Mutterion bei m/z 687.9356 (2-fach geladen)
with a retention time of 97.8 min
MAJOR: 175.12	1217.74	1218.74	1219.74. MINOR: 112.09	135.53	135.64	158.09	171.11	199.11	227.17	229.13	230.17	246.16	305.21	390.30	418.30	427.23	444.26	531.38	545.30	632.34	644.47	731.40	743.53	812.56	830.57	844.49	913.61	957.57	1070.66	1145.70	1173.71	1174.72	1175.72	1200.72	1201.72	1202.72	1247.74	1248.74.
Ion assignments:
112.09,imm(R-NH3)
158.09,y1-NH3
171.11,internal TP-CO
175.12,y1
199.11,internal TP
227.17,internal LI
229.13,y2-NH3
246.16,y2
305.21,intact tag
390.30,a1
418.30,b1
427.23,y4-NH3
444.26,y4
531.38,b2
545.30,y5
632.34,y6
644.47,b3
731.40,y7
743.53,b4
812.56,b5-H2O
830.57,b5
844.49,y8
913.61,b6-H2O
957.57,y9
Best match: [+304.2071]-LLIVSTPTAR
Assignment confidence: confident, 99%
Theoretical neutral mass: 1373.8567 Da; Precursor mass error: -0.0 ppm; Explained intensity: 47%; Bonds covered: 8 of 9; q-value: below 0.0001; Protein's organism: Homo sapiens

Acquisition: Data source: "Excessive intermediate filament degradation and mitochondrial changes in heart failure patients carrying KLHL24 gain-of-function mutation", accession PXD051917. The material is from Homo sapiens. The protein sample was treated with trypsin for digestion. Which instrument and fragmentation? Orbitrap Exploris 480 and HCD.